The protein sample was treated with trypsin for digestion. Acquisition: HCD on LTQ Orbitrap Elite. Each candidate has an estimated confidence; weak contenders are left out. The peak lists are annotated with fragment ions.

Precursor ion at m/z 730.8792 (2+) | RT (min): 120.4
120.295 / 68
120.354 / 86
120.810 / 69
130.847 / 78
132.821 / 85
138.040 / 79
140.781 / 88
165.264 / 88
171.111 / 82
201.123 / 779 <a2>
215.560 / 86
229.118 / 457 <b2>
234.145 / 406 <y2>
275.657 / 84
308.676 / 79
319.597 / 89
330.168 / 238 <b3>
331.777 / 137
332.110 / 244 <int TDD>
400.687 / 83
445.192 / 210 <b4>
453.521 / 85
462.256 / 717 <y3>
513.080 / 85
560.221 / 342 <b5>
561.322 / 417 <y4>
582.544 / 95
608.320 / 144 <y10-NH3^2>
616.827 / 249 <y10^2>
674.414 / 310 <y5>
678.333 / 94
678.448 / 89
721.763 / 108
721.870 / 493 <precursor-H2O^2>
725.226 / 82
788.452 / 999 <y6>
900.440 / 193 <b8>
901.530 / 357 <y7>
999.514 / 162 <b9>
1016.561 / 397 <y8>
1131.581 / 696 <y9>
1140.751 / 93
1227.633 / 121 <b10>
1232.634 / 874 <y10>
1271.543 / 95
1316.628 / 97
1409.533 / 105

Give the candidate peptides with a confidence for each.
DLTDDINLVK(+100.02)SK
Estimated confidence: 98%

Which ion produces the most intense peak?
Assignment for m/z 788.452: y6, i.e. the last 6 residues (NLVKSK), charge 1+.

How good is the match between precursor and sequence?
Taking 730.8776 as the calculated m/z, the error equals +2.2 ppm.